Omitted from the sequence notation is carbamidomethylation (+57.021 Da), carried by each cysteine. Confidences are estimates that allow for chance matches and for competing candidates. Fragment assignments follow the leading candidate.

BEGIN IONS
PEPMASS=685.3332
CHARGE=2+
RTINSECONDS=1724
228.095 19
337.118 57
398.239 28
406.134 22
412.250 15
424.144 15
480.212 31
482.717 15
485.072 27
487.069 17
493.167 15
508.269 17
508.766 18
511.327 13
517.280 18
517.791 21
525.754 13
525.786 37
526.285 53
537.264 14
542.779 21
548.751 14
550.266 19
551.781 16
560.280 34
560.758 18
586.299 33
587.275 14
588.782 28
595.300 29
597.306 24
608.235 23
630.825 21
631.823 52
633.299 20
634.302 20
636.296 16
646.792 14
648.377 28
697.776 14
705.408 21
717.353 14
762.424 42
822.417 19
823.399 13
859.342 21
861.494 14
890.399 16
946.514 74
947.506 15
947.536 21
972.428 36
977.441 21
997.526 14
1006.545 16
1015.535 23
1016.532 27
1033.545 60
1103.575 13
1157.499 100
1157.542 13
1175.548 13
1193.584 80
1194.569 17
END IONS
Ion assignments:
y3 +CSA: 337.12
y4 +S: 424.14
y6 +PS: 608.24
y9 +HGG: 859.34
y10 +L: 972.43
y12 +GQ: 1157.50
b4: 398.24
b5 +L: 511.33
b6 +H: 648.38
b7 +G: 705.41
b8 +G: 762.42
b10 +PS: 946.51
b11 +S: 1033.55
b11 2+: 517.28
b12 +C: 1193.58
y4-H2O: 406.13
y5-H2O: 493.17
b11-H2O: 1015.54
b11-NH3: 1016.53
b11-H2O 2+: 508.27
b11-NH3 2+: 508.77
b12-H2O: 1175.55
b12-NH3 2+: 588.78
Proposed peptide: VLGQLHGGPSSCSA
Probability: 99%
Runners-up: none close
PTMs: only the fixed ones | Formula: C56H92N18O20S | Theoretical neutral mass: 1368.6456 Da | Error: +4.6 ppm | Bonds covered: 9 of 13 | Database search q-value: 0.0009 | Precursor neutral mass: 1368.652 Da | Order not fixed by the main ion series: V1-L2, G3-Q4, P9-S10, S13-A14

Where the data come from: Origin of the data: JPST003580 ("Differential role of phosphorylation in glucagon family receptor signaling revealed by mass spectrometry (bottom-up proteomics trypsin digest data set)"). The sample is from Homo sapiens. Experimental condition: strain: FreeStyle 293-F; material: cells; treatment: biotinylated GCGR agonist; dose: 1 µM; time: 10 min. Digestion enzyme: trypsin.